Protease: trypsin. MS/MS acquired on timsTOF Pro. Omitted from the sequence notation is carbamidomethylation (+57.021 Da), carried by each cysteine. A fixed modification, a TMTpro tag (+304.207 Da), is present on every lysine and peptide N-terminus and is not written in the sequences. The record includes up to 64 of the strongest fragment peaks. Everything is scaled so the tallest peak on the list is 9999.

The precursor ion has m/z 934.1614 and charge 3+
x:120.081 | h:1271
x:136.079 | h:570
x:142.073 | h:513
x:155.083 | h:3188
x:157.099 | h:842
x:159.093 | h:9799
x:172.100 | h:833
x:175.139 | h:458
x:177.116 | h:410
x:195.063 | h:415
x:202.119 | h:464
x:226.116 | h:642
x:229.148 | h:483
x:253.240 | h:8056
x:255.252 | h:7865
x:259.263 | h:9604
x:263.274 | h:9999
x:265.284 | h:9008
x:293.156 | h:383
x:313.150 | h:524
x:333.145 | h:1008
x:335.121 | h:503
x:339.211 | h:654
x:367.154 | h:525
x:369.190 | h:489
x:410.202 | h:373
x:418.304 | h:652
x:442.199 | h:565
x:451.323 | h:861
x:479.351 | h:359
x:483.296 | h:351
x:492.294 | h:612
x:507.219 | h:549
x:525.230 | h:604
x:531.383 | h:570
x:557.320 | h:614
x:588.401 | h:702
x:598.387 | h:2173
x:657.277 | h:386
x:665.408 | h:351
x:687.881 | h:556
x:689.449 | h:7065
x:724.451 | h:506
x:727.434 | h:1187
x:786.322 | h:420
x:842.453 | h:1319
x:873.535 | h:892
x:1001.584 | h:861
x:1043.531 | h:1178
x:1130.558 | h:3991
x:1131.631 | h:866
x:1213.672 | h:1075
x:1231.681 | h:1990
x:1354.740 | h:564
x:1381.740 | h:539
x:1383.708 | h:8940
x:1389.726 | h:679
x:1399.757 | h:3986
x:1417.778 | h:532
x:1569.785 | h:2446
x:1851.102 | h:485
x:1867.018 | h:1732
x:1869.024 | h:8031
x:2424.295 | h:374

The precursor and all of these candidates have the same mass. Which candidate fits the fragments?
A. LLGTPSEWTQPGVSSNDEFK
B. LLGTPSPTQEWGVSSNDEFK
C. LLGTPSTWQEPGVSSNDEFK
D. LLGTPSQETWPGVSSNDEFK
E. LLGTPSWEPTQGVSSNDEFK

Option D.

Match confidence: 0.99
Fragment annotation: 120.08 imm. F; 155.08 int(PG); 159.09 imm. W; 313.15 int(PSQ); 418.30 b1; 451.32 y1; 531.38 b2; 588.40 b3; 598.39 y2; 689.45 b4; 727.43 y3; 842.45 y4; 873.54 b6; 1001.58 b7; 1043.53 y6; 1130.56 y7; 1213.67 b9-H2O; 1231.68 b9; 1383.71 y10; 1399.76 b10-H2O; 1417.78 b10; 1569.79 y11